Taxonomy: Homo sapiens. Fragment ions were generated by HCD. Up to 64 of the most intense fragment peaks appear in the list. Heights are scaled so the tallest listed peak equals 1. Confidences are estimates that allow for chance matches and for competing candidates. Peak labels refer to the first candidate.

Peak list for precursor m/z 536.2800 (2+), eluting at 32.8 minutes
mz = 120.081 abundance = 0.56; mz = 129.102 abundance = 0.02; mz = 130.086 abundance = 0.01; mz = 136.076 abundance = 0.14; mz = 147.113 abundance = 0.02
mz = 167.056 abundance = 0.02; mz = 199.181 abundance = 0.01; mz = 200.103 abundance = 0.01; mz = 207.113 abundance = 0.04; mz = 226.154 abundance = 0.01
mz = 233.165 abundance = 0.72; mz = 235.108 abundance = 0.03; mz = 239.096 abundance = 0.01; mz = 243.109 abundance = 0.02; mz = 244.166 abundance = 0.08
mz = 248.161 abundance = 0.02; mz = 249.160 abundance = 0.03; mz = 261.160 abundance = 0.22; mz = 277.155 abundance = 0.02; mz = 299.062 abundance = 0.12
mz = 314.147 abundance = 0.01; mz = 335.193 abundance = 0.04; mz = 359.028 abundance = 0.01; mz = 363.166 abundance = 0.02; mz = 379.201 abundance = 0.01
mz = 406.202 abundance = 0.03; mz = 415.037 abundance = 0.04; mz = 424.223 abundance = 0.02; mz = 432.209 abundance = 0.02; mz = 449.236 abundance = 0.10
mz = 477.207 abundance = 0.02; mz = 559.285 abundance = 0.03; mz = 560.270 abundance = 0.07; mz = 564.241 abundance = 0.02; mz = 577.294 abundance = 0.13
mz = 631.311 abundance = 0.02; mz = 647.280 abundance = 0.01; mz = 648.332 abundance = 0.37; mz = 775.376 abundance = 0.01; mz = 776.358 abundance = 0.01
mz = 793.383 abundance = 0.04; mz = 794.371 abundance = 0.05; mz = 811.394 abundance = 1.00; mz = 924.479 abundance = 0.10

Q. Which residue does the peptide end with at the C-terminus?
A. Lysine, symbol K.

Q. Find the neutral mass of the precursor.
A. It is 1070.545 Da, since (m/z − 1.00728) × 2 gives that value.

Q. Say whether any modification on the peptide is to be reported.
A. No, none.

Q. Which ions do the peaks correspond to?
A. y1 +K at 147.113; y2 +T at 248.161; y3 +S at 335.193; y4 +N at 449.236; y5 +Q at 577.294; y6 +A at 648.332; y7 +Y at 811.394; y7^2+ at 406.202; y8 +L at 924.479; b2 +FL at 261.160; b3 +Y at 424.223; y1-H2O at 129.102; y1-NH3 at 130.086; y4-NH3 at 432.209; y5-H2O at 559.285; y5-NH3 at 560.270; y6-NH3 at 631.311; y7-H2O at 793.383; y7-NH3 at 794.371; a2 at 233.165; internal AQ at 200.103; internal YA-CO at 207.113; internal YA at 235.108; internal QN at 243.109; internal LY-CO at 249.160; internal LY at 277.155; internal AQN at 314.147; internal YAQ at 363.166; internal YAQN at 477.207; immonium F at 120.081; immonium Y at 136.076

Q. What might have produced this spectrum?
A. FLYAQNSTK, probability 0.99